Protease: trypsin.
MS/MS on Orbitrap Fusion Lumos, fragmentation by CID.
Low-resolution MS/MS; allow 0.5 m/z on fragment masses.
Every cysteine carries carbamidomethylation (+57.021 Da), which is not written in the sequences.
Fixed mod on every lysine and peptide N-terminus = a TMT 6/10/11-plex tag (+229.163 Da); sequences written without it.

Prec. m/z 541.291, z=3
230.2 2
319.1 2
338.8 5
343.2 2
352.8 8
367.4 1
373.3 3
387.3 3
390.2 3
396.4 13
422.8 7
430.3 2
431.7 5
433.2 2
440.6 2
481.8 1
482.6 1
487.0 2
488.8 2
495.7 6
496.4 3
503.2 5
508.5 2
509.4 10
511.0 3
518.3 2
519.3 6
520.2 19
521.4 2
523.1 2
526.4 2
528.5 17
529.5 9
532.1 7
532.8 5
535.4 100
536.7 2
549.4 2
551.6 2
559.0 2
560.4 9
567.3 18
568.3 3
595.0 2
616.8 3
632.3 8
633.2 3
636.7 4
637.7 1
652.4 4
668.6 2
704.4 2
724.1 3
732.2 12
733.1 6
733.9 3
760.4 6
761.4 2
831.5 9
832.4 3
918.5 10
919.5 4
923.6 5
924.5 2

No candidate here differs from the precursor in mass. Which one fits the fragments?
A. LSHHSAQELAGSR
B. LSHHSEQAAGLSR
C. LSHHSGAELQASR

Which one? A, LSHHSAQELAGSR. Matched b and y fragment ions: 20 for A, 12 for B and 12 for C.

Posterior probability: 99%
Ion assignments:
y4 390.2
y5 503.2
y6 632.3
y7 760.4
y8 831.5
y9 918.5
y10^2 528.5
b2 430.3
b3 567.3
b5^2 396.4
b6^2 431.7
b7^2 495.7
b8^2 560.4
b9^2 616.8
b10^2 652.4
b3-H2O 549.4
b4^2 or y10^3 352.8
p-H2O^3 535.4
b3 M+1 568.3
y6 M+1 633.2
y7 M+1 761.4
y8 M+1 832.4
y9 M+1 919.5